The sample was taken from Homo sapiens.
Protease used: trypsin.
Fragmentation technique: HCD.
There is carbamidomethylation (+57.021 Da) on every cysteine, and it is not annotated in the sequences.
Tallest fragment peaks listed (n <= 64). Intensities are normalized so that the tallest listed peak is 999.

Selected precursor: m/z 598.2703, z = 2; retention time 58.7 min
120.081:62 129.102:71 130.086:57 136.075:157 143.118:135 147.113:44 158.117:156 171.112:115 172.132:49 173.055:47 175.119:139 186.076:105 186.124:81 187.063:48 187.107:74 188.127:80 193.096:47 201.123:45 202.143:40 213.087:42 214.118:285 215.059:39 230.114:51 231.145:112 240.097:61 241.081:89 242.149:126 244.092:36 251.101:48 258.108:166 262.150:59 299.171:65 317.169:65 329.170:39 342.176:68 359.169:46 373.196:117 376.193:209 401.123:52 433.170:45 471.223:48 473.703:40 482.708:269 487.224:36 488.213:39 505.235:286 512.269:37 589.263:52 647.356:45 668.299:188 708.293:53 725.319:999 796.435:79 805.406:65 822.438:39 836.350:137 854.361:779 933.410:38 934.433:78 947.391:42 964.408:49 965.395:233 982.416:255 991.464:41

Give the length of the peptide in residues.
10 residues in total.

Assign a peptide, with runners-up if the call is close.
(+43.01)-GLQEGYENSR (99%)

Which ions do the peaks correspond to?
* 136.08 = imm(Y)
* 175.12 = y1
* 186.12 = a2
* 214.12 = b2
* 230.11 = int. QE-CO
* 240.10 = int. QE-H2O
* 242.15 = int. LQ
* 244.09 = int. EN
* 258.11 = int. QE
* 262.15 = y2
* 342.18 = b3
* 359.17 = y3-NH3
* 376.19 = y3
* 471.22 = b4
* 482.71 = y8-H2O 2+
* 487.22 = y4-H2O
* 488.21 = y4-NH3
* 505.24 = y4
* 589.26 = prec-H2O 2+
* 668.30 = y5
* 708.29 = y6-NH3
* 725.32 = y6
* 836.35 = y7-H2O
* 854.36 = y7
* 964.41 = y8-H2O
* 965.40 = y8-NH3
* 982.42 = y8

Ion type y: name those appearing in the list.
y1, y2, y3, y4, y5, y6, y7 and y8.

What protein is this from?
(E3-independent) E2 ubiquitin-conjugating enzyme (UBE2O, Q9C0C9), residues 1089 to 1098.

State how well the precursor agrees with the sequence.
Referenced to the computed m/z of 598.2705, the error is -0.4 ppm.